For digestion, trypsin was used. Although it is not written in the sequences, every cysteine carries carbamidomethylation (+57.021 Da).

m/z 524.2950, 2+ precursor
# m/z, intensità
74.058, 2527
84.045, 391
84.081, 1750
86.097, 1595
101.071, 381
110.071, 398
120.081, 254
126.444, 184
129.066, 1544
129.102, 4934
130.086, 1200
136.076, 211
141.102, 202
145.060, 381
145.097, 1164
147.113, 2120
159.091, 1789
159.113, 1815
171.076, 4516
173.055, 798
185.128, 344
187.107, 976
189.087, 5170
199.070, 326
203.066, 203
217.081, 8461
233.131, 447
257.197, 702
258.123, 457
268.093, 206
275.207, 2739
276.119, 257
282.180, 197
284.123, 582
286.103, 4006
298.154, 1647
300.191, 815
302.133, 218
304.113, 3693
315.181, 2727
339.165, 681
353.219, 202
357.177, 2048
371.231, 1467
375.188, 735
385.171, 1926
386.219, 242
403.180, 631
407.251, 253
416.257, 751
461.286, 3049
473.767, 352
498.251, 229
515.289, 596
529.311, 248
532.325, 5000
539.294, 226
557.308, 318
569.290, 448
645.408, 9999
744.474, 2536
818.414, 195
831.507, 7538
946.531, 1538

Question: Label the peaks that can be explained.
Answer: {"147.11": "y1 +K", "275.21": "y2 +K", "461.29": "y3 +W", "532.33": "y4 +A", "645.41": "y5 +L", "744.47": "y6 +V", "831.51": "y7 +S", "416.26": "y7²⁺", "946.53": "y8 +D", "473.77": "y8²⁺", "217.08": "b2 +TD", "304.11": "b3 +S", "403.18": "b4 +V", "129.10": "y1-H2O", "130.09": "y1-NH3", "257.20": "y2-H2O", "407.25": "y7-H2O²⁺", "199.07": "b2-H2O", "286.10": "b3-H2O", "385.17": "b4-H2O", "498.25": "b5-H2O", "569.29": "b6-H2O", "189.09": "a2", "276.12": "a3", "375.19": "a4", "515.29": "precursor-H2O²⁺", "159.11": "internal SV-CO", "185.13": "internal LA", "187.11": "internal SV", "203.07": "internal DS", "258.12": "internal AW", "282.18": "internal SVL-H2O", "284.12": "internal DSV-H2O", "300.19": "internal SVL", "302.13": "internal DSV", "315.18": "internal WK", "371.23": "internal SVLA", "386.22": "internal AWK", "84.08": "K-NH3 immonium", "86.10": "L/I immonium", "159.09": "W immonium"}

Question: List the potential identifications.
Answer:
#1 TDSVLAWKK (confidence 99%)

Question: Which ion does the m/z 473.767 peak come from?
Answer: The peak at m/z 473.767 is assigned to y8²⁺, which represents the last 8 residues (DSVLAWKK), charge 2+.

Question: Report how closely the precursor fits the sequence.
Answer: With a calculated m/z of 524.2953, the error comes to -0.6 ppm.